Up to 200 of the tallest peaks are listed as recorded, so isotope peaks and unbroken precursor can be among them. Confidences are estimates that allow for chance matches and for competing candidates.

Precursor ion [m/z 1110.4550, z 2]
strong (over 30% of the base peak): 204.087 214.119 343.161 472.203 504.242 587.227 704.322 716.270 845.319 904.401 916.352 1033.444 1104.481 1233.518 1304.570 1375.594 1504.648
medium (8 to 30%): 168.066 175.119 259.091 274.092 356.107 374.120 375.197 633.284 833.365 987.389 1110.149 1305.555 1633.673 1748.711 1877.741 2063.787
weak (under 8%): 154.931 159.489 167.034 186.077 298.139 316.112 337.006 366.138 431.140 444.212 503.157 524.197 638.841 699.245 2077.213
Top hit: (cam)-VGEEDEEAAEAEAEAEEAER (0.75)
Measured neutral mass: 2218.895 Da
Interpreted peaks: 175.12 [y1]; 214.12 [b2]; 259.09 [internal-EE]; 316.11 [internal-GEE]; 343.16 [b3]; 356.11 [internal-EED-H2O]; 374.12 [internal-EED]; 375.20 [y3]; 431.14 [internal-GEED]; 444.21 [a4]; 472.20 [b4]; 504.24 [y4]; 587.23 [b5]; 633.28 [y5]; 704.32 [y6]; 716.27 [b6]; 833.37 [y7]; 845.32 [b7]; 904.40 [y8]; 916.35 [b8]; 987.39 [b9]; 1033.44 [y9]; 1104.48 [y10]; 1233.52 [y11]; 1304.57 [y12]; 1375.59 [y13]; 1504.65 [y14]; 1633.67 [y15]; 1748.71 [y16]; 1877.74 [y17]

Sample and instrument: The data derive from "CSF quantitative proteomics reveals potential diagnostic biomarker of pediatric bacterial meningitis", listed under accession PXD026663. Origin (species): Homo sapiens. The sample: material: cerebrospinal fluid. Digestion was done with trypsin. The mass spectrometer used for acquisition was Q Exactive. These are deconvoluted peaks, so an ion of higher charge, the precursor included, can appear at its 1+ m/z.